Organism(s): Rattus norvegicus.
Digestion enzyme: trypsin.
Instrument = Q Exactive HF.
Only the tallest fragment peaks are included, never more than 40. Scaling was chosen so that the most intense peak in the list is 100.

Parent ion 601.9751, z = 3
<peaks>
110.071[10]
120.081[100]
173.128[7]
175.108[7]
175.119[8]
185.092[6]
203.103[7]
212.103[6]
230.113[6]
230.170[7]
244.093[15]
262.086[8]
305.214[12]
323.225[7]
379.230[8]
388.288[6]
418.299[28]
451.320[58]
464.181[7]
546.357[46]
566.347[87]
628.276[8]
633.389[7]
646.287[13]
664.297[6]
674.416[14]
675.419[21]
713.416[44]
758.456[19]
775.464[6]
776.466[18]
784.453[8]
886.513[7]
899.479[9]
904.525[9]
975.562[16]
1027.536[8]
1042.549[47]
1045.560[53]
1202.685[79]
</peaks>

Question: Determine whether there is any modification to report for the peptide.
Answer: Yes - carbamidomethylation on C4 and a TMTpro tag on K13.

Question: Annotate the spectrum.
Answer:
* 120.081 = F immonium
* 175.108 = a2
* 185.092 = b2-H2O
* 203.103 = b2
* 244.093 = int QD
* 262.086 = int TC(cam)
* 305.214 = whole tag
* 451.320 = y1
* 464.181 = b4
* 566.347 = y2
* 646.287 = b6-H2O
* 664.297 = b6
* 713.416 = y3
* 784.453 = y4
* 899.479 = y5
* 1027.536 = y6

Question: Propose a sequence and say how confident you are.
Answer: TTTC(cam)ISLQDAFDK(tmtpro)
Assignment confidence: 99%
Also possible: none in contention

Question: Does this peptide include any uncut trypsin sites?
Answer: It has none.